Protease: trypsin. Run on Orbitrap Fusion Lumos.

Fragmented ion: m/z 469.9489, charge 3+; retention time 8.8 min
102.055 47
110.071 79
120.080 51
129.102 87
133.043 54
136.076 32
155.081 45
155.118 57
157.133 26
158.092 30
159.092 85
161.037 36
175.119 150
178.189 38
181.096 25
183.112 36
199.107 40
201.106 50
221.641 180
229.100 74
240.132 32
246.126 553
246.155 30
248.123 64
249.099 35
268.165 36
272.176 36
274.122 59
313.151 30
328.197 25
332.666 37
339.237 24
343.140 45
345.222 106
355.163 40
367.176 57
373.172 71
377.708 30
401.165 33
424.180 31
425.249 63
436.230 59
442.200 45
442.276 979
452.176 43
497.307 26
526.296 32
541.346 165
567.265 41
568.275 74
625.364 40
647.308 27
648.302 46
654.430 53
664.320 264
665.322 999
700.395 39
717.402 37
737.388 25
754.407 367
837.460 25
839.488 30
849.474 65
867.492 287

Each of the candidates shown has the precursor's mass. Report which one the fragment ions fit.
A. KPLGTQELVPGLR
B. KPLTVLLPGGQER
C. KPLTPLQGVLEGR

The answer is KPLGTQELVPGLR, option A. Compare the matched b and y ions: 12 for A, 2 for B and 3 for C.

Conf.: confident
Peaks accounted for: 102.06: imm E, 155.08: PG internal, 158.09: y1-NH3, 175.12: y1, 221.64: y4 2+, 268.17: PLG internal, 328.20: y3-NH3, 339.24: b3, 345.22: y3, 377.71: b7 2+, 425.25: y4-NH3, 442.28: y4, 497.31: b5, 526.30: y10-H2O 2+, 541.35: y5, 625.36: b6, 654.43: y6, 737.39: b7-NH3, 754.41: b7, 849.47: b8-H2O, 867.49: b8